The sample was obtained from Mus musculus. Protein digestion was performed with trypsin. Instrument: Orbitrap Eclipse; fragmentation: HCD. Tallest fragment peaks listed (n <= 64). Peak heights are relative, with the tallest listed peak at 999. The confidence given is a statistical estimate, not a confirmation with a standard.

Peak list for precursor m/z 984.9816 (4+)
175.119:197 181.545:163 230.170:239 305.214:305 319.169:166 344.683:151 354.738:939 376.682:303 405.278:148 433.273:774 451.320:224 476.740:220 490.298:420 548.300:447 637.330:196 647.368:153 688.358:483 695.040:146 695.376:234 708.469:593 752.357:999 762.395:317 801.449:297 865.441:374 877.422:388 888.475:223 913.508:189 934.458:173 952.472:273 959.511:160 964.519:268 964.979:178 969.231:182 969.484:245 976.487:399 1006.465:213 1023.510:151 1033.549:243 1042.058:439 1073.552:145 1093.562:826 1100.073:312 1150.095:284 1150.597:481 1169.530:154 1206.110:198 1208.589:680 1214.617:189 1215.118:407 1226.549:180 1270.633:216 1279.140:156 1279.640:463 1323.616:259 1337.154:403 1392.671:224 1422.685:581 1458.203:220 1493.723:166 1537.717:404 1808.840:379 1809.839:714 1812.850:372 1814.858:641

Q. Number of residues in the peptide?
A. The peptide is 28 residues long.

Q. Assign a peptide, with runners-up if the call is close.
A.
1. (+304.21)-QGM(+15.99)DLSANQDEETDQETFQLEIDRDTRK(+304.21) (prob. 0.99)

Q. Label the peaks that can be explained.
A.
ion	m/z
b4	752.357
y3 2+	354.738
b1	433.273
y3	708.469
b4-CH4SO	688.358
y16 2+ isotope	1150.597
y18 2+ isotope	1279.640
y14 2+	1042.058
b2	490.298
y17 2+ isotope	1215.118
b5	865.441
tag ion	305.214
y16 2+	1150.095
b6	952.472
y14-NH3 2+	1033.549
y14 3+ isotope	695.376
y1	451.320
b6-CH4SO	888.475
y18-NH3 2+	1270.633
y17-NH3 2+	1206.110
b3	637.330
y12 2+	913.508
y17 2+	1214.617
b6-H2O	934.458
b7-CH4SO	959.511
y18 2+	1279.140
b7	1023.510
a1	405.278
y14 3+	695.040
b8-CH4SO	1073.552

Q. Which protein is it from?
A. Fascin (Fscn1, Q61553), residues 277 to 304.

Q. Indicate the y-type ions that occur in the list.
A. y1, y3, y12, y14, y16, y17 and y18.

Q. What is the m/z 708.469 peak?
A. The signal at m/z 708.469 corresponds to y3, namely the last 3 residues (TRK), charge 1+.

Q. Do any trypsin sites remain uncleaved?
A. 2, located after R24 and R27.